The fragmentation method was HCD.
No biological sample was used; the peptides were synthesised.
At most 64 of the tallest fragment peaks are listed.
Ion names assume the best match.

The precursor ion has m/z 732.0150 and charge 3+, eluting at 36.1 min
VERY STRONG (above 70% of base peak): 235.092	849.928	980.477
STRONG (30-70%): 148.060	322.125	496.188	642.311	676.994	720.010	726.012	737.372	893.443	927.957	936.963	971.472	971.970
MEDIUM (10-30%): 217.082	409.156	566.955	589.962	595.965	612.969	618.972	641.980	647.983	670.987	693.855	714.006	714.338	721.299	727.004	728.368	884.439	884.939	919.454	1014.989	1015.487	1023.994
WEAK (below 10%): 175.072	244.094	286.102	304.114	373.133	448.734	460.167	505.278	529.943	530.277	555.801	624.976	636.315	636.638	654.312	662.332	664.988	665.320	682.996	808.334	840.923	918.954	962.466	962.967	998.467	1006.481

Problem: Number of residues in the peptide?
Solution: Its length is 20 residues.

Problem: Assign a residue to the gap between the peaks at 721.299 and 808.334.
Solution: Here the gap is 87.035, a match for serine (S) with its residue mass of 87.032.

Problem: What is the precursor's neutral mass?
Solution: (m/z − 1.00728) × 3 = 2193.023 Da.

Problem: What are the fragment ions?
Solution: [(148.060, "y1 +E"), (235.092, "y2 +S"), (322.125, "y3 +S"), (409.156, "y4 +S"), (496.188, "y5 +S"), (721.299, "y7 +PQ"), (808.334, "y8 +S"), (998.467, "y18++"), (448.734, "b8++"), (505.278, "b9++ +L"), (555.801, "b10++ +T"), (693.855, "b12++ +FE"), (737.372, "b13++ +S"), (849.928, "b15++ +PQ"), (893.443, "b16++ +S"), (936.963, "b17++ +S"), (980.477, "b18++ +S"), (1023.994, "b19++ +S"), (217.082, "y2-H2O"), (304.114, "y3-H2O"), (728.368, "b13-H2O++"), (840.923, "b15-H2O++"), (884.439, "b16-H2O++"), (884.939, "b16-NH3++"), (927.957, "b17-H2O++"), (971.472, "b18-H2O++"), (971.970, "b18-NH3++"), (1014.989, "b19-H2O++"), (1015.487, "b19-NH3++"), (726.012, "precursor-H2O+++"), (175.072, "int(SS)")]

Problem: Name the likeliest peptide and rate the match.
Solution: PTTSKFPHLTFESPQSSSSE
Probability correct: 0.99

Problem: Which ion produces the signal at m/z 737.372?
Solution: What appears at m/z 737.372 is b13++, namely the first 13 residues (PTTSKFPHLTFES), charge 2+.

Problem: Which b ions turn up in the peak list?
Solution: b8, b9, b10, b12, b13, b15, b16, b17, b18 and b19.

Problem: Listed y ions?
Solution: y1, y2, y3, y4, y5, y7, y8 and y18.